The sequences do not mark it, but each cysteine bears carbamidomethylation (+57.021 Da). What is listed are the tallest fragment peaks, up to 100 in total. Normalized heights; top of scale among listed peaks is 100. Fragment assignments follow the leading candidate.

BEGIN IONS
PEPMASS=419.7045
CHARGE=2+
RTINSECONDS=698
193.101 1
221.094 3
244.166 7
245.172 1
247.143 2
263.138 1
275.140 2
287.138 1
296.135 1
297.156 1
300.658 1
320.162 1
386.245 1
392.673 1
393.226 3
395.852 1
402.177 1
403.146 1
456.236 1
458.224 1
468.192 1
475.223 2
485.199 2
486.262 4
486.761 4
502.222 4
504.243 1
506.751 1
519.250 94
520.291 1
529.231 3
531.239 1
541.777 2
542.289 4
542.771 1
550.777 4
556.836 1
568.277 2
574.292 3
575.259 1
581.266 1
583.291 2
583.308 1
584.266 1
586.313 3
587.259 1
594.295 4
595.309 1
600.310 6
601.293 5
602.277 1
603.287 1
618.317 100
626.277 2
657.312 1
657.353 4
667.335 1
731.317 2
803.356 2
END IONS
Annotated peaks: 519.25 is y4 | 618.32 is y5 +V | 221.09 is b2 +GY | 320.16 is b3 +V | 287.14 is y2-NH3 | 502.22 is y4-NH3 | 600.31 is y5-H2O | 601.29 is y5-NH3 | 300.66 is y5-H2O 2+ | 263.14 is internal YV
Plausible peptides:
1) GYVTNER - 55%
2) something unlisted - 45%
Observed mass: 837.394 Da

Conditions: The material is from Flavobacterium sp. F52. Sample conditions: material: whole cells; medium: minimal A medium with glucose. The proteins had been digested by trypsin. Instrument of acquisition: Orbitrap Fusion.